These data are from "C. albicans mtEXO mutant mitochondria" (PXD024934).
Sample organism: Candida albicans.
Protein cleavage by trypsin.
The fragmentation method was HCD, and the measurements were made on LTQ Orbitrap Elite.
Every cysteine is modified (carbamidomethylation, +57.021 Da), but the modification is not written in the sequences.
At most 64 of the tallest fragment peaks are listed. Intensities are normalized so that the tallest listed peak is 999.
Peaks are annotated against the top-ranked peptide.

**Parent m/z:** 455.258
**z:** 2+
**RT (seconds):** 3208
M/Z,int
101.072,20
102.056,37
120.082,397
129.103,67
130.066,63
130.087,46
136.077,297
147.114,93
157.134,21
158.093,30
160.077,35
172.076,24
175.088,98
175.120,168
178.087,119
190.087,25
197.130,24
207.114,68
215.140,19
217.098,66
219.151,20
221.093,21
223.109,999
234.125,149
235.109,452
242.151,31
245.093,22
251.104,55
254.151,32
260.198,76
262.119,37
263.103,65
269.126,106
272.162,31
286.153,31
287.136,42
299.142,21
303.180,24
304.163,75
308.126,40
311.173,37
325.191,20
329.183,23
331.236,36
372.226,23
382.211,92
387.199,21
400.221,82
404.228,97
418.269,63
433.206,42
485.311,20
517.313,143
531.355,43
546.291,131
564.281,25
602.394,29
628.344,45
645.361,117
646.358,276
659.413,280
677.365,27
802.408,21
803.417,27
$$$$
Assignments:
129.103,y1-H2O
130.087,y1-NH3
136.077,Imm-Y
147.114,y1
223.109,a2
242.151,internal GAL
251.104,b2
254.151,internal ALS-H2O
260.198,y2
272.162,internal ALS
308.126,b3
329.183,internal GALS
331.236,y3
418.269,y4
531.355,y5
602.394,y6
659.413,y7
First choice: SYGALSAIK
Chance of being right: 99%
Close rivals: nothing close
Intensity explained: 39%
Bonds covered: 7 of 8
Source protein: Mitochondrial import inner membrane translocase subunit TIM17 (TIM17, Q59LI2)
Neutral mass: 908.501 Da
Stretches of unproven order: S1-Y2